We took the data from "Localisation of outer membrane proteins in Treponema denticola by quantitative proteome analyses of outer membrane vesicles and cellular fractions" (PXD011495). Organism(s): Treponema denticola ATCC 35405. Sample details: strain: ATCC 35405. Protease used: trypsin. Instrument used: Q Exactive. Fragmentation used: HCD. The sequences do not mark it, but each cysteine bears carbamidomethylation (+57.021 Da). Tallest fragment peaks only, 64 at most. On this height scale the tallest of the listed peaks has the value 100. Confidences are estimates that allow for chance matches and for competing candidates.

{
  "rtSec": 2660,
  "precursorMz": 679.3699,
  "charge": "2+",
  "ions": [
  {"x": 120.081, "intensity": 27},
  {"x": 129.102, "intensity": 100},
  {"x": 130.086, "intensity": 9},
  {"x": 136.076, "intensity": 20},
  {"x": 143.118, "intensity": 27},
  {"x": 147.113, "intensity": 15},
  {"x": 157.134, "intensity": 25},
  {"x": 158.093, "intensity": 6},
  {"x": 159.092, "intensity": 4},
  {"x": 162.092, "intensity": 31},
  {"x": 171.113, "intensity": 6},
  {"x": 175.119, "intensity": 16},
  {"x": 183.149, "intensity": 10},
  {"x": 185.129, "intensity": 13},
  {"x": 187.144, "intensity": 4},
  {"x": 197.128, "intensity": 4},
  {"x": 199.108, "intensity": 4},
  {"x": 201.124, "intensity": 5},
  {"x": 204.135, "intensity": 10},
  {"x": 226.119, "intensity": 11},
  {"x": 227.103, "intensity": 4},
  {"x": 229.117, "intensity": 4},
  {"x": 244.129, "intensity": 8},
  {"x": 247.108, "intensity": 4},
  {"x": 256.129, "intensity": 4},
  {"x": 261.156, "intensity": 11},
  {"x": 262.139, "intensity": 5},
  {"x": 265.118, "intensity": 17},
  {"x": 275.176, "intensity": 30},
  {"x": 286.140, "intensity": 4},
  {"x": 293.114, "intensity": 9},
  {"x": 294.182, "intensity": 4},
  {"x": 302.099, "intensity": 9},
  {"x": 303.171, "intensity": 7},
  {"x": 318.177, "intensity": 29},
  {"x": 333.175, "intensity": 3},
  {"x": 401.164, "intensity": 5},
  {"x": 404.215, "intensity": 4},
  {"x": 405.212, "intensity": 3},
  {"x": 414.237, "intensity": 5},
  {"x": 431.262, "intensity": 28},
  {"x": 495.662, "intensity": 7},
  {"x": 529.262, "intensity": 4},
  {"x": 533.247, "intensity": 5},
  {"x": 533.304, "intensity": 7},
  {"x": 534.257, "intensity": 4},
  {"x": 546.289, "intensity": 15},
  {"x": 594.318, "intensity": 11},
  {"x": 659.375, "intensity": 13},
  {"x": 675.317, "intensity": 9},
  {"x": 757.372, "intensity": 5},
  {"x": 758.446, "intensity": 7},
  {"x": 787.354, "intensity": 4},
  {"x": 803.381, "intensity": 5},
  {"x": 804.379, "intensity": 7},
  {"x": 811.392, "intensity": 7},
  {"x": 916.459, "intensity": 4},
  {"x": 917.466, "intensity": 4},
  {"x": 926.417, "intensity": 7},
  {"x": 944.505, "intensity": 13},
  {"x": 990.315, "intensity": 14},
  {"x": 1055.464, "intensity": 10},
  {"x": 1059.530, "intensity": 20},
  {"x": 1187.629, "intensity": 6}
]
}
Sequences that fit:
1) AVKDGEVLDLGGGK (confident, 99%)
Calculated mass: 1356.7249 Da | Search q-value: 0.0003 | Protein match: Metallo-beta-lactamase family protein (TDE_1078, Q73NS4) | Position in protein: 126-139 | Species: Treponema denticola
Peak assignments:
129.102: y1-H2O
130.086: y1-NH3
143.118: a2
147.113: y1
171.113: b2
204.135: y2
244.129: y3-NH3
261.156: y3
286.140: internal GEV
302.099: internal DGE
318.177: y4
401.164: internal DGEV
414.237: b4
431.262: y5
529.262: y6-NH3
546.289: y6
594.318: y12(2+)
659.375: y7
758.446: y8
944.505: y10
1059.530: y11
1187.629: y12